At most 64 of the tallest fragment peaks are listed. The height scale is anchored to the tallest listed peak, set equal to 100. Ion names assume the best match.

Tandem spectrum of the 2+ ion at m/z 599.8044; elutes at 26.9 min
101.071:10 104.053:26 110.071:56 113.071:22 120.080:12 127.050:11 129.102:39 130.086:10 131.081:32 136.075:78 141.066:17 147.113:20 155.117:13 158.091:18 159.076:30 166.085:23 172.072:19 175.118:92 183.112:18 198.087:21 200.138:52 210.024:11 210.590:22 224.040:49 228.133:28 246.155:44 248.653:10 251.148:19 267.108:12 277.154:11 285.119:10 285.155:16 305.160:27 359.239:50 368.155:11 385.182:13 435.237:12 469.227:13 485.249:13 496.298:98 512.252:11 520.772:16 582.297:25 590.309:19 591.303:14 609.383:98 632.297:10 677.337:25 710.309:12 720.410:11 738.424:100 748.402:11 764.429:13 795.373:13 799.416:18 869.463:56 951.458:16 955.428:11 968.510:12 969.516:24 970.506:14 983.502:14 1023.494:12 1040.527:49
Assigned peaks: 104.053 [imm M], 110.071 [imm H], 131.081 [a2], 141.066 [b2-18], 158.091 [y1-17], 159.076 [b2], 172.072 [int GN], 175.118 [y1], 198.087 [b3-18], 246.155 [y2], 251.148 [int LH], 359.239 [y3], 435.237 [y7^2], 496.298 [y4], 512.252 [y9-17^2], 520.772 [y9^2], 609.383 [y5], 720.410 [y6-18], 738.424 [y6], 869.463 [y7], 983.502 [y8], 1023.494 [y9-17], 1040.527 [y9]
Hits:
#1 GTGNMELHLAR, probability 0.99
Elemental formula: C49H83N17O16S
Calculated monoisotopic mass: 1197.5924 Da
Precursor error: +1.5 ppm
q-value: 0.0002
Measured neutral mass: 1197.594 Da

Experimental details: Proteolysis: trypsin. Instrument | Q Exactive HF.